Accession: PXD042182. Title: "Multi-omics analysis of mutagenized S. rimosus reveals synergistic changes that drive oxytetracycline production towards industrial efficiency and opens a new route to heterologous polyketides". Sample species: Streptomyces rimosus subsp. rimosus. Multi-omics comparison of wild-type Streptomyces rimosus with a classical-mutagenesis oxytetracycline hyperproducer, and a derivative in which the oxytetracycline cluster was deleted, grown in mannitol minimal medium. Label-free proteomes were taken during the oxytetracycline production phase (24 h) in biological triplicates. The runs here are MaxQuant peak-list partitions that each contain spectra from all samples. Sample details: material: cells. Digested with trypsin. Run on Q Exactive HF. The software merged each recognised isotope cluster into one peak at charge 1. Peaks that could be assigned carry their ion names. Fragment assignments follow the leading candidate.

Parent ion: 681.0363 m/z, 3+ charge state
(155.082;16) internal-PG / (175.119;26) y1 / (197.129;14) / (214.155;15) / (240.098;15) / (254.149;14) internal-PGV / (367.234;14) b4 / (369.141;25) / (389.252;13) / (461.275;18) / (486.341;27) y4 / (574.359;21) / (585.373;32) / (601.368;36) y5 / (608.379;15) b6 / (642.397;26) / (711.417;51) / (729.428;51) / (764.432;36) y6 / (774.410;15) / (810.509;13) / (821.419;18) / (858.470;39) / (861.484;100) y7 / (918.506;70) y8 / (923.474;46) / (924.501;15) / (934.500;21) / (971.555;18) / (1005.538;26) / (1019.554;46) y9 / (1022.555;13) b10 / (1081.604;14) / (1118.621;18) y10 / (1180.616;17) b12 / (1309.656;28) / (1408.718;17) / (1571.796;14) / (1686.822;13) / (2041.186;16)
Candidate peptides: {"IPGVLQAEDVTGPYDVIVR": "secure, 99%"}
Elemental formula: C92H149N23O29
Calculated monoisotopic mass: 2040.0892 Da
Mass error: -1.0 ppm
Share of listed intensity explained: 43%
Backbone bonds with an ion: 10 of 18
Organism: Streptomyces rimosus
Neutral mass: 2040.087 Da
Residues whose order the peaks leave open: I1-V4, L5-Q6, A7-D9, V16-V18